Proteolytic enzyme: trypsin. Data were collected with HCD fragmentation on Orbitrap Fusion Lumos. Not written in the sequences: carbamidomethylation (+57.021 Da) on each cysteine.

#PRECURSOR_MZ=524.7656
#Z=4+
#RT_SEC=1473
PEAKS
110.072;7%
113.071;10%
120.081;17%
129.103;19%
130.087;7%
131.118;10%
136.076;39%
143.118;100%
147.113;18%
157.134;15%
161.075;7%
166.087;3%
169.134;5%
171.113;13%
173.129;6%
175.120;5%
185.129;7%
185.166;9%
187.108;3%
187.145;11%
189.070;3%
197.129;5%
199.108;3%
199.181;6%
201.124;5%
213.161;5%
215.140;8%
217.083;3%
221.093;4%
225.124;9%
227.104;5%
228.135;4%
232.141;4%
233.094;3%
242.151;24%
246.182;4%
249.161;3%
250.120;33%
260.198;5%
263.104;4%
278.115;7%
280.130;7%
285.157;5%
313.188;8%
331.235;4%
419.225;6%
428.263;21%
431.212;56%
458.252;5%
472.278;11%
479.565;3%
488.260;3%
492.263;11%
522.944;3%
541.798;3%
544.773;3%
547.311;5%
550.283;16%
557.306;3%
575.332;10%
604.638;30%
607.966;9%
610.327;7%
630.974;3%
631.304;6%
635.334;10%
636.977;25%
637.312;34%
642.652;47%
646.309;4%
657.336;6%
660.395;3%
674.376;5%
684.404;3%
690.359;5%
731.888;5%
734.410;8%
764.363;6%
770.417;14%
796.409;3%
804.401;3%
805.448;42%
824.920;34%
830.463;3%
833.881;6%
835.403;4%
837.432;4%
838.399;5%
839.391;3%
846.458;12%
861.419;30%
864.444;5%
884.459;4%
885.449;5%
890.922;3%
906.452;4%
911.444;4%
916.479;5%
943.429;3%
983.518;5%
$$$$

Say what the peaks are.
147.113 = y1, 260.198 = y2, 331.235 = y3, 547.311 = y5, 660.395 = y6, 846.458 = y8, 983.518 = y9, 492.263 = y9(2+), 541.798 = y10(2+), 610.327 = y11(2+), 674.376 = y12(2+), 731.888 = y13(2+), 488.260 = y13(3+), 796.409 = y14(2+), 824.920 = y15(2+), 550.283 = y15(3+), 906.452 = y16(2+), 604.638 = y16(3+), 642.652 = y17(3+), 171.113 = b2, 285.157 = b3, 129.103 = y1-H2O, 130.087 = y1-NH3, 143.118 = a2, 110.072 = imm. H, 136.076 = imm. Y

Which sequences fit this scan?
GLNYGEDKHVHGELSEALK
Est. probability: 99%
Lower-ranked matches: none close
Probable second peptide in the scan: GMGNDFPVGR, 2+, precursor 525.25. Ions: 175.120 = y1, 189.070 = b2, 232.141 = y2, 428.263 = y4, 575.332 = y5, 690.359 = y6, 804.401 = y7, 861.419 = y8